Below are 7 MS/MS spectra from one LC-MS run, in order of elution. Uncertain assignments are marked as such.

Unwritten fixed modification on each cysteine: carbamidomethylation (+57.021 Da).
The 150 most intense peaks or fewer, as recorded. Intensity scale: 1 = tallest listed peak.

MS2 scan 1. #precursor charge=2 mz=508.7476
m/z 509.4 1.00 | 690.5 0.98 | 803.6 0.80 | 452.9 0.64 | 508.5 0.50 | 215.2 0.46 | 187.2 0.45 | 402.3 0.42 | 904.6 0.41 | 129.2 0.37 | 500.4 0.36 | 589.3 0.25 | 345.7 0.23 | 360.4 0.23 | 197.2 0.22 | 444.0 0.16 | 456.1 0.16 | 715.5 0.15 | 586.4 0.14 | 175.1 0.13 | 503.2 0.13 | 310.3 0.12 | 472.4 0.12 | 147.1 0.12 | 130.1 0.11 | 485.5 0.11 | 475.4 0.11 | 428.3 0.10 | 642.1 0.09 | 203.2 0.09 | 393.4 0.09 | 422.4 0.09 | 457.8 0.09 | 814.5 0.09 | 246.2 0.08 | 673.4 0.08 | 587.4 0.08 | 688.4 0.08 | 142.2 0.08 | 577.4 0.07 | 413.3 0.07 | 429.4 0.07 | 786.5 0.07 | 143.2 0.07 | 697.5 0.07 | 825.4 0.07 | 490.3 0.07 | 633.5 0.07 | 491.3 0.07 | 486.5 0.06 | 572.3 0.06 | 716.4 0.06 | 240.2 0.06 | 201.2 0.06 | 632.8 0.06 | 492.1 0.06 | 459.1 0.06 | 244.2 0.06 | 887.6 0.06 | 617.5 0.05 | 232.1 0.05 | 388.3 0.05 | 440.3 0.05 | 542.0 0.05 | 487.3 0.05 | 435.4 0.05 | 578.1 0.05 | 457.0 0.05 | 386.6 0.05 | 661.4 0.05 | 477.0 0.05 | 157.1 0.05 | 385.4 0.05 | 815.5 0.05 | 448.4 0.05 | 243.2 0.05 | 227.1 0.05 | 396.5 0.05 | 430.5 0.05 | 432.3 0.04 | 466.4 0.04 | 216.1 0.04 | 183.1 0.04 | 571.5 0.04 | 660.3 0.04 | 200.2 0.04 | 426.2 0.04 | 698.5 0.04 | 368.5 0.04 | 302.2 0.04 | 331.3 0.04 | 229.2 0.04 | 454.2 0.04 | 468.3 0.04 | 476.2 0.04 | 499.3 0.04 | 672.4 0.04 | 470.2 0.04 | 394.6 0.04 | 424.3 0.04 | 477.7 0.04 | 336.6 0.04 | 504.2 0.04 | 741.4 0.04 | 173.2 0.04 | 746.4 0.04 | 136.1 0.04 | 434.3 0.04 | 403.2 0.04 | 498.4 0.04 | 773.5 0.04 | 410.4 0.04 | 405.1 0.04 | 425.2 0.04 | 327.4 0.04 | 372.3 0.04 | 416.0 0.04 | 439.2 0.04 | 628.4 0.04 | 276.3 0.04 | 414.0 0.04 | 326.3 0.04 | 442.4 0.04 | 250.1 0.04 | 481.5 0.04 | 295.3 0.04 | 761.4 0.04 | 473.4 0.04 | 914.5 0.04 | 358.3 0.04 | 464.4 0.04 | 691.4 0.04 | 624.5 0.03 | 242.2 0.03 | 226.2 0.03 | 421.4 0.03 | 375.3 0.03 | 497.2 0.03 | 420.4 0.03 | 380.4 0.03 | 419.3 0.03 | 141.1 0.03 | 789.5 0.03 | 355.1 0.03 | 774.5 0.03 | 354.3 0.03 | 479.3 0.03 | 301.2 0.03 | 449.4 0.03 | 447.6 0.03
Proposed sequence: SDVETGPPSK
Reliability: 0.90
PTMs: none | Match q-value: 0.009
Assigned peaks:
* 129.2 = y1-H2O
* 147.1 = y1
* 175.1 = a2
* 203.2 = b2
* 302.2 = b3
* 331.3 = y3
* 413.3 = b4-H2O
* 428.3 = y4
* 485.5 = y5
* 586.4 = y6
* 589.3 = b6
* 715.5 = y7
* 716.4 = y7 M+1
* 814.5 = y8
* 815.5 = y8 M+1

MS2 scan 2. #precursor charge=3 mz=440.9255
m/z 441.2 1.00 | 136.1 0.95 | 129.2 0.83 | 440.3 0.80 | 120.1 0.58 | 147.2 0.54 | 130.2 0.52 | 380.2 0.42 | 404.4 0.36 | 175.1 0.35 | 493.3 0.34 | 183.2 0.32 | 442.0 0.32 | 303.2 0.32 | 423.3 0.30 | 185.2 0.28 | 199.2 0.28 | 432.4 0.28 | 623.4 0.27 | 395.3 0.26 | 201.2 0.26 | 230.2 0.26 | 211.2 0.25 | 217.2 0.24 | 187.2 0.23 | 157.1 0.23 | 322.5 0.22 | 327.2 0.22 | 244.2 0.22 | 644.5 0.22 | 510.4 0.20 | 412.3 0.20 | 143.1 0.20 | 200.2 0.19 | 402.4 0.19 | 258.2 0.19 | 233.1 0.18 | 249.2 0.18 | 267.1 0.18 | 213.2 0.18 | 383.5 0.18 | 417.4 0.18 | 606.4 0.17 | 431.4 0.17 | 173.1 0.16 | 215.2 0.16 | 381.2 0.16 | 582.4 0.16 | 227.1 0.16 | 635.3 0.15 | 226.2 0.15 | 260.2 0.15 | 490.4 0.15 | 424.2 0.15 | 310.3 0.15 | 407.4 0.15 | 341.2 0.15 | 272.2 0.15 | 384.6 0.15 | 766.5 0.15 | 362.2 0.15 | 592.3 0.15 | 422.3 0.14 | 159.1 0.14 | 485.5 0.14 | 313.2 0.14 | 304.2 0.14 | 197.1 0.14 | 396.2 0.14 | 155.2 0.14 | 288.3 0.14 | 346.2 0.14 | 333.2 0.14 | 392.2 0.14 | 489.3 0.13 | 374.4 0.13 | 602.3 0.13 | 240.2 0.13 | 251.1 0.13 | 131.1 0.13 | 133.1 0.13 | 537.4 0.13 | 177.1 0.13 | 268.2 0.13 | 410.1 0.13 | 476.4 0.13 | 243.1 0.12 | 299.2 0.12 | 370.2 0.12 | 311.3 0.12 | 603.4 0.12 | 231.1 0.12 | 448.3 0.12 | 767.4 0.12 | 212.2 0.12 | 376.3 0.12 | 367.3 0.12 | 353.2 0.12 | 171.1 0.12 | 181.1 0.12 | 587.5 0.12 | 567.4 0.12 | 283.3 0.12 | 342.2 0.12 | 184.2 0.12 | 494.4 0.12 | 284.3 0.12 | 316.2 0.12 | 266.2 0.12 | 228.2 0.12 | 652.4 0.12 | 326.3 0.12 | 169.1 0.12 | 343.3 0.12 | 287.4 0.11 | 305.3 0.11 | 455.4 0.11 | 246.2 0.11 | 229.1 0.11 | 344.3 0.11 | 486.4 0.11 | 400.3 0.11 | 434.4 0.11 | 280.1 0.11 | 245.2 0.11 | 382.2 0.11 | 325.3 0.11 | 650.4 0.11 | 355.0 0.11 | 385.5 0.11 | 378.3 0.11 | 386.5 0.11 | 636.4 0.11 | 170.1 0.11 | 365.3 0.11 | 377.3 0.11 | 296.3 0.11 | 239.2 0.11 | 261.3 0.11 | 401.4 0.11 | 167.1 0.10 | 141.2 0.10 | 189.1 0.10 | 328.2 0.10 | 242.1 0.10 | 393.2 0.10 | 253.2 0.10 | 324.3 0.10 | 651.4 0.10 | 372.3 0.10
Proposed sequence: EHLLLANQVGVK
Reliability: 0.70
Alternatives: anything else (prob. 0.30)
Assigned peaks:
* 129.2 = y1-H2O
* 147.2 = y1
* 246.2 = y2
* 267.1 = b2
* 303.2 = y3
* 380.2 = b3
* 402.4 = y4
* 493.3 = b4
* 494.4 = b4 M+1
* 606.4 = b5
* 644.5 = y6

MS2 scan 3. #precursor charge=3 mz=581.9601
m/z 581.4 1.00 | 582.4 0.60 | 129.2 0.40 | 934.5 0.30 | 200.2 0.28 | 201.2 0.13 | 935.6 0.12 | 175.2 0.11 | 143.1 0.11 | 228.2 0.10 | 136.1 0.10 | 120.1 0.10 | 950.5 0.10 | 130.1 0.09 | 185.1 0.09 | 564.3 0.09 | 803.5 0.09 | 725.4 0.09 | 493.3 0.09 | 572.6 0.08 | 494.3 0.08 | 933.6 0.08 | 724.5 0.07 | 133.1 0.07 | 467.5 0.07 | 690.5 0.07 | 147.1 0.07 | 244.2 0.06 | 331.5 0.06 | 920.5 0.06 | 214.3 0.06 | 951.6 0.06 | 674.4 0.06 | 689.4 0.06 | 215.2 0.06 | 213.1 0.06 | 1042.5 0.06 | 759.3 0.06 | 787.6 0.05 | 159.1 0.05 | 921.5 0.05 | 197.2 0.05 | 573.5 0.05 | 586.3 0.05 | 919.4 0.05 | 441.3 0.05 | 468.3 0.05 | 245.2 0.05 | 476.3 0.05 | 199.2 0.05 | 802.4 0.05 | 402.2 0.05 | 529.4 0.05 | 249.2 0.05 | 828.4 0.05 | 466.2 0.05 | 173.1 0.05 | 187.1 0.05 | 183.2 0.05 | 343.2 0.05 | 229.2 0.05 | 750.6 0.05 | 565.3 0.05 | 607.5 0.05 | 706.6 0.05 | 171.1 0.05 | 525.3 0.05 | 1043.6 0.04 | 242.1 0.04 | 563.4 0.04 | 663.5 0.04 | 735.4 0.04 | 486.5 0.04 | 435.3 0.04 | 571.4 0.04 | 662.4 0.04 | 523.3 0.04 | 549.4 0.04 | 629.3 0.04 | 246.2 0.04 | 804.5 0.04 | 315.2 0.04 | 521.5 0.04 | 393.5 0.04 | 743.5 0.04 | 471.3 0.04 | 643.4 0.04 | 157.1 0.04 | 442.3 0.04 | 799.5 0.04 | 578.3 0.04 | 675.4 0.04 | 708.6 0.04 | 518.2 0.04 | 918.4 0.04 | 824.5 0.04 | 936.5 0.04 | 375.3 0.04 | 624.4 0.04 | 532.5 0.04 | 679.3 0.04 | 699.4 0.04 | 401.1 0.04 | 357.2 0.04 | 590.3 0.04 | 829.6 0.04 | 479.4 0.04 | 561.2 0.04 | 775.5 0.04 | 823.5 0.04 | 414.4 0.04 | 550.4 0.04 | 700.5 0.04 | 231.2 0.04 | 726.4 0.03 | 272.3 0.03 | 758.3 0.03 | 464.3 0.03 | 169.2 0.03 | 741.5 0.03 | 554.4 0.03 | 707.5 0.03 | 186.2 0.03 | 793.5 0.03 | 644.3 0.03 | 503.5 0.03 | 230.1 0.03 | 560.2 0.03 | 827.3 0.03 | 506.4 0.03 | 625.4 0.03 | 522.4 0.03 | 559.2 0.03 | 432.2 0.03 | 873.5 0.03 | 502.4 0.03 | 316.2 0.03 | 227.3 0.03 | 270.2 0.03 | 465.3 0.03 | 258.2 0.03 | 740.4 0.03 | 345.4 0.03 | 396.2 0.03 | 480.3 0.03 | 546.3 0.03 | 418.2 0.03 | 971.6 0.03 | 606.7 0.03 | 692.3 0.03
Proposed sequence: QSEAATTIQAGYRGYK
Reliability: 0.40
Alternatives: anything else (prob. 0.60)
Assigned peaks:
* 129.2 = y1-H2O
* 136.1 = immonium Y
* 147.1 = y1
* 523.3 = y4
* 629.3 = y11^2
* 743.5 = y6
* 802.4 = b8

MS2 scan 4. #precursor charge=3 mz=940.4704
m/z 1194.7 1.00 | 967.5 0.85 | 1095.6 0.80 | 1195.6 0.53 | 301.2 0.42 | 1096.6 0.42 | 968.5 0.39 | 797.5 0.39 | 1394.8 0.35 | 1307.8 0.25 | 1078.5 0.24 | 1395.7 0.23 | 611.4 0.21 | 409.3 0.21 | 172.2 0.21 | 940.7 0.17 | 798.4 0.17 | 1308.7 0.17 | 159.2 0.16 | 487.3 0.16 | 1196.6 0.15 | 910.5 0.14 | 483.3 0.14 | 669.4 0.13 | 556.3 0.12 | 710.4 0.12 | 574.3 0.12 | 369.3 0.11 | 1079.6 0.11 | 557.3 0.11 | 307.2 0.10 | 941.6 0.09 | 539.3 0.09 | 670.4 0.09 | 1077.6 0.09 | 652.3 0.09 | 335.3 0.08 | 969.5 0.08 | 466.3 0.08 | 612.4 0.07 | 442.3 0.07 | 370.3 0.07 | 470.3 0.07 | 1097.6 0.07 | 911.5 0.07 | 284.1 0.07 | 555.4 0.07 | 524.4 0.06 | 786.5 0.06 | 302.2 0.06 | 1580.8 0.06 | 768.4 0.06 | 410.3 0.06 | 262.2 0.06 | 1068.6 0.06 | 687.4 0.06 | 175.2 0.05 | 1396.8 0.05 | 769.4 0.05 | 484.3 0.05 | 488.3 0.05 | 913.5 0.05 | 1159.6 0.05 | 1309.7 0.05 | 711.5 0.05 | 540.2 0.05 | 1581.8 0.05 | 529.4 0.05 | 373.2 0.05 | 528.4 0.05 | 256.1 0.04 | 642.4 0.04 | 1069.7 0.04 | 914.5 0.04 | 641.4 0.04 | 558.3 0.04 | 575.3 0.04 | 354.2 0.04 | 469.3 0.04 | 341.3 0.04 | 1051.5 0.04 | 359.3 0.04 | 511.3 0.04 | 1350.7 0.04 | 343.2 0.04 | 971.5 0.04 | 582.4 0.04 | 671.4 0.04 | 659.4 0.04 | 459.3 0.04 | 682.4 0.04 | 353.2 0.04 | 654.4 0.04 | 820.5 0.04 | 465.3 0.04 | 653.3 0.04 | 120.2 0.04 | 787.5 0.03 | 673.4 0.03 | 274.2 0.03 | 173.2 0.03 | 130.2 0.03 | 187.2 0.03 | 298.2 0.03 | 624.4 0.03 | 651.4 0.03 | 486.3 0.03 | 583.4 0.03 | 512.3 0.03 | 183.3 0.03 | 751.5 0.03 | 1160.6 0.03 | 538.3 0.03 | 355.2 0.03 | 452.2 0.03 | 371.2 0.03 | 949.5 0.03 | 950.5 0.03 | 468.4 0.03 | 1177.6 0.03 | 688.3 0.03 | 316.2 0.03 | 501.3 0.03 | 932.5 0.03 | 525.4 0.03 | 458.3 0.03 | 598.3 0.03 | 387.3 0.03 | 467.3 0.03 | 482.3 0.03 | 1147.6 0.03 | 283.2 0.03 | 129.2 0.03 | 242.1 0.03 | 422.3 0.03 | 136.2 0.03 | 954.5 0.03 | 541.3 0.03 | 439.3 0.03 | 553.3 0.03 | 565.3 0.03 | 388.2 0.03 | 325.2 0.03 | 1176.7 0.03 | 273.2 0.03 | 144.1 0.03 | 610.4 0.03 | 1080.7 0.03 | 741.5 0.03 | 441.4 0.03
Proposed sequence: GNDKLPGAWATINGEQVTFFGSSLGPR
Reliability: 0.55
Alternatives: anything else (prob. 0.45)
Assigned peaks:
* 120.2 = immonium F
* 159.2 = immonium W
* 172.2 = b2
* 175.2 = y1
* 442.3 = y4
* 528.4 = b5
* 529.4 = y5
* 556.3 = b11^2
* 673.4 = y7
* 682.4 = b7
* 820.5 = y8
* 967.5 = y9
* 968.5 = y9 M+1
* 1068.6 = y10

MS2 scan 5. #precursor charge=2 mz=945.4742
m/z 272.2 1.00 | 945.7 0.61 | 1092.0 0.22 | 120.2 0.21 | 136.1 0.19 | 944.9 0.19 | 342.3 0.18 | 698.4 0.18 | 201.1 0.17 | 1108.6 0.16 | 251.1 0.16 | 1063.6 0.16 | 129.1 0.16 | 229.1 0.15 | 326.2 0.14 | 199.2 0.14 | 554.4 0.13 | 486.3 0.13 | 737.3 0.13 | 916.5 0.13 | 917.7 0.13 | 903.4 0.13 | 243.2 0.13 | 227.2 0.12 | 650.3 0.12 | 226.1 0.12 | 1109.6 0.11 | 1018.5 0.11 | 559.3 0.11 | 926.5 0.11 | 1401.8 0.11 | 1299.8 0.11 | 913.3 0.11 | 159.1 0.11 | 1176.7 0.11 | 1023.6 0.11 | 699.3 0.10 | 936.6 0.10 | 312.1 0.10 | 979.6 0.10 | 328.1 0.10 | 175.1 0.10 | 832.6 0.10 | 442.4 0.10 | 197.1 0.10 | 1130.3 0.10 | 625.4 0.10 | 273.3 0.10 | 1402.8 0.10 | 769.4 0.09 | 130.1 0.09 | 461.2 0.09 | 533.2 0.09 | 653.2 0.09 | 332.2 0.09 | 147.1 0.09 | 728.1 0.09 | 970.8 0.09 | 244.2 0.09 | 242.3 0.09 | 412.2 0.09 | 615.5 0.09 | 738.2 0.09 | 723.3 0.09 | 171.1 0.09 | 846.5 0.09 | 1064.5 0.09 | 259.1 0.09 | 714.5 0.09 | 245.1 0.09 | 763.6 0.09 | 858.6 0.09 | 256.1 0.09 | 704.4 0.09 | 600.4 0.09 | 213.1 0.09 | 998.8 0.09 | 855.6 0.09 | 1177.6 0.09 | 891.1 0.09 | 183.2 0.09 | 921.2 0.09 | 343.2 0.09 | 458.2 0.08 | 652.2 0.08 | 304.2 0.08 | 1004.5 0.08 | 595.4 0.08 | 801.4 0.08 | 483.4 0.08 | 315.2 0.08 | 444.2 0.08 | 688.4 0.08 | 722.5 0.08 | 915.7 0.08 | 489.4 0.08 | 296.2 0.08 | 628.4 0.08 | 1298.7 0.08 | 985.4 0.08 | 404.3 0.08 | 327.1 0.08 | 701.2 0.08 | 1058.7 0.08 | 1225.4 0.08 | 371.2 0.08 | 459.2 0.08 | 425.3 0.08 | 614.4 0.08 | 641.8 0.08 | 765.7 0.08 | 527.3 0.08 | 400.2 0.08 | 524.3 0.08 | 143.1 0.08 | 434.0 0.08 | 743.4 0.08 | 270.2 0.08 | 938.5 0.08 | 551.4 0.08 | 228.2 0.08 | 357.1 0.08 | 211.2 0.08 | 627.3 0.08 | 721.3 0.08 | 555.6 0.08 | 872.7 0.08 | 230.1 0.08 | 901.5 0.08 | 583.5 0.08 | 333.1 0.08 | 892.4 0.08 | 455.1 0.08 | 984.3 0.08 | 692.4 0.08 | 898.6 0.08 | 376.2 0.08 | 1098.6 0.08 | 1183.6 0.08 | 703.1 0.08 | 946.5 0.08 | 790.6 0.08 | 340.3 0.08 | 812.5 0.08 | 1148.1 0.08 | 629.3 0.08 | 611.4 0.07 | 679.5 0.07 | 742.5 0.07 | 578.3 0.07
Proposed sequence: LLDM(ox)PQLFFAPDVDPR
Reliability: 0.99
PTMs: oxidation on M4 | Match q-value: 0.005
Assigned peaks:
* 120.2 = immonium F
* 175.1 = y1
* 199.2 = a2
* 227.2 = b2
* 272.2 = y2
* 342.3 = b3
* 486.3 = y4
* 489.4 = b4
* 692.4 = y12-H2O^2
* 698.4 = y6
* 699.3 = y6 M+1
* 714.5 = b6
* 769.4 = y7
* 832.6 = y14^2
* 898.6 = y8-H2O
* 916.5 = y8
* 936.6 = parent-H2O^2
* 1063.6 = y9
* 1064.5 = y9 M+1
* 1176.7 = y10
* 1177.6 = y10 M+1
* 1401.8 = y12
* 1402.8 = y12 M+1

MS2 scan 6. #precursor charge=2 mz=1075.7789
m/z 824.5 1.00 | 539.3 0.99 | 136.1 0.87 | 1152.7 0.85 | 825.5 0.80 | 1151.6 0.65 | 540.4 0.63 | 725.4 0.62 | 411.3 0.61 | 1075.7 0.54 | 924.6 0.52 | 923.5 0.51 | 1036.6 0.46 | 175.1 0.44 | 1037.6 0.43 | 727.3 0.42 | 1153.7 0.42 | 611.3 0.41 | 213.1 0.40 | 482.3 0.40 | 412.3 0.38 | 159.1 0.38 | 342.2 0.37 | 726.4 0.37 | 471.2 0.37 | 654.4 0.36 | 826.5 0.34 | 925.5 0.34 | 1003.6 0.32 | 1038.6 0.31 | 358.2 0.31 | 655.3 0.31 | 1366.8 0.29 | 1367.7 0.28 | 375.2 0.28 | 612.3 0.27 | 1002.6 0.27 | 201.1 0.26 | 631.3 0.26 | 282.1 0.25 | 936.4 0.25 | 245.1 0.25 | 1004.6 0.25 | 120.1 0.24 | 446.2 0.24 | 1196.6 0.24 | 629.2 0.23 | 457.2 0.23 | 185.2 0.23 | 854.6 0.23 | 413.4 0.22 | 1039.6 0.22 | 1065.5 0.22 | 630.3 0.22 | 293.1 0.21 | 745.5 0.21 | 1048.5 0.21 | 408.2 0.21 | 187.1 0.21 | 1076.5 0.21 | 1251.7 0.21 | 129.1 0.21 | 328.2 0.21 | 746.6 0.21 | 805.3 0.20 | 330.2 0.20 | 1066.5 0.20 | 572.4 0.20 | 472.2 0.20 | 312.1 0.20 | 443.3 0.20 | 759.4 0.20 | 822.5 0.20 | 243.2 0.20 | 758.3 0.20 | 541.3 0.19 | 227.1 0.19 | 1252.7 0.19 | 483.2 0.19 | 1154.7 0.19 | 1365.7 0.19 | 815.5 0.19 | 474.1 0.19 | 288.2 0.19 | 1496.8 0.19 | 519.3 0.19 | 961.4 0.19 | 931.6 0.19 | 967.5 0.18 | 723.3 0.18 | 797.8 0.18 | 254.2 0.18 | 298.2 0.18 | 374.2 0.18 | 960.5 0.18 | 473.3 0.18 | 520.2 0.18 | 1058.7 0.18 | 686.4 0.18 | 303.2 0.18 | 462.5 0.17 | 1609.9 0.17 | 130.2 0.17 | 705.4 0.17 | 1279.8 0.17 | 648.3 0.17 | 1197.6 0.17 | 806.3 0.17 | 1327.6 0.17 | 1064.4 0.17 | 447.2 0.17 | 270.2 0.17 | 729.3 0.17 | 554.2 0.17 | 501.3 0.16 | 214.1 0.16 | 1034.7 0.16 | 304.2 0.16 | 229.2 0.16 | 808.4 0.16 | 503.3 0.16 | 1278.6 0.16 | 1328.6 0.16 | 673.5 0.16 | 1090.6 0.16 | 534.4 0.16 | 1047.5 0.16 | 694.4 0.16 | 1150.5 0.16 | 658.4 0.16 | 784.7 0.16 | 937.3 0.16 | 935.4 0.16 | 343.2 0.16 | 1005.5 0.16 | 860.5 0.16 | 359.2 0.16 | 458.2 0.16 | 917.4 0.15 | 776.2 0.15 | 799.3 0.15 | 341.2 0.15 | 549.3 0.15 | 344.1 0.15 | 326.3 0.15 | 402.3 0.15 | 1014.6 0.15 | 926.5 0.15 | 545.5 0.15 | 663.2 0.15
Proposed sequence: no peptide assigned

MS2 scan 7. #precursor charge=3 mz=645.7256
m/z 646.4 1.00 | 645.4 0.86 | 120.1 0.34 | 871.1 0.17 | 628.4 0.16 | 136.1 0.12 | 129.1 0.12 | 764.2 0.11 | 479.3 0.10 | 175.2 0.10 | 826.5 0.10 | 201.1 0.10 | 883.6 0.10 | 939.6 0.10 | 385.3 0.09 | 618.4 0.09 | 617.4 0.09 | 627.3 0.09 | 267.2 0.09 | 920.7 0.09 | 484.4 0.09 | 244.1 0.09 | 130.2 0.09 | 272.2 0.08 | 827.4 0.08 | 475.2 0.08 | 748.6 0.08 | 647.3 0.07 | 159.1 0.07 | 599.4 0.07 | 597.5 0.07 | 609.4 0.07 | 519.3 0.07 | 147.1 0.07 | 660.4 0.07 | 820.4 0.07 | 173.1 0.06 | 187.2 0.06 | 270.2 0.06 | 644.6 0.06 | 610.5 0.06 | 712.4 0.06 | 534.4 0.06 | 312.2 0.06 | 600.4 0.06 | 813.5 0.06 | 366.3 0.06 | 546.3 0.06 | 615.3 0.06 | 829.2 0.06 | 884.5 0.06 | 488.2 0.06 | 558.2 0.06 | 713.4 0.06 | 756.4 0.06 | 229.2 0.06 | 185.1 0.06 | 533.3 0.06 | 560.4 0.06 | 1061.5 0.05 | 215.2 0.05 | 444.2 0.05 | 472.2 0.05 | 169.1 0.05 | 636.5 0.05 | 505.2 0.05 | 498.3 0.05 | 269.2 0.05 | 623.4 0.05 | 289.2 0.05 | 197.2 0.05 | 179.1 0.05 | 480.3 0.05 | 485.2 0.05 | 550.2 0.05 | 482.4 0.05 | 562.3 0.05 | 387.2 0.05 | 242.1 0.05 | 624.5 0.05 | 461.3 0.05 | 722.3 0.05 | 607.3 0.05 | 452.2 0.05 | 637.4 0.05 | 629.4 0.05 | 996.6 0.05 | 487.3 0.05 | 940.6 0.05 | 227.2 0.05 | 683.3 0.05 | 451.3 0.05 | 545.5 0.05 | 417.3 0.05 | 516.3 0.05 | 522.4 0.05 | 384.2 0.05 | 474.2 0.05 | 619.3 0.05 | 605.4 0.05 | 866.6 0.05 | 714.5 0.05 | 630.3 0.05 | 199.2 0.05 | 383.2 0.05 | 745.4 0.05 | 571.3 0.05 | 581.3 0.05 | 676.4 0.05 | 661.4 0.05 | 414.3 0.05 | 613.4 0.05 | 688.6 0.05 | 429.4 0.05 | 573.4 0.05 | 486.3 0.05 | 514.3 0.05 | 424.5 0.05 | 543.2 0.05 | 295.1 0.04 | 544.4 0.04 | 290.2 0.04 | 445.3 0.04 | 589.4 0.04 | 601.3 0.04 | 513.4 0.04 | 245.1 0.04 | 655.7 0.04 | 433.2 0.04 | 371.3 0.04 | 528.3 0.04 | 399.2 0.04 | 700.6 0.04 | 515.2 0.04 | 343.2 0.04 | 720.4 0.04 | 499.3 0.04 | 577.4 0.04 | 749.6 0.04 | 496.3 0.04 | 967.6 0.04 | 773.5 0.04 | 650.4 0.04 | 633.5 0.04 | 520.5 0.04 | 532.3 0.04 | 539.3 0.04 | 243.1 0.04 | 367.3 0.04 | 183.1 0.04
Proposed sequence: SLGLKDVLLLGNDLVIPR
Reliability: 0.98
PTMs: none | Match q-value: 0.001
Assigned peaks:
* 173.1 = a2
* 175.2 = y1
* 183.1 = b2-H2O
* 201.1 = b2
* 272.2 = y2
* 371.3 = b4
* 385.3 = y3
* 482.4 = b5-NH3
* 484.4 = y4
* 597.5 = y5
* 712.4 = y6
* 826.5 = y7
* 883.6 = y8
* 884.5 = y8 M+1
* 939.6 = b9
* 940.6 = b9 M+1
* 996.6 = y9

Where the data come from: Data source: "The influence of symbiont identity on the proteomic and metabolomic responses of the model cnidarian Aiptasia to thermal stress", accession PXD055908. The biological source of the sample is Exaiptasia diaphana. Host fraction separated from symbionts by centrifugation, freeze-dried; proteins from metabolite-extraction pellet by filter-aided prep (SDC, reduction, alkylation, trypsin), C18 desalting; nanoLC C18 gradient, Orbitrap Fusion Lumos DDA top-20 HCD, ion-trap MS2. Experimental condition: material: host tissue fraction (symbionts removed). The proteins underwent trypsin digestion. Fragmentation was carried out by HCD, with Orbitrap Fusion Lumos as the instrument. Fragments were measured at unit resolution, so match them within 0.5 m/z.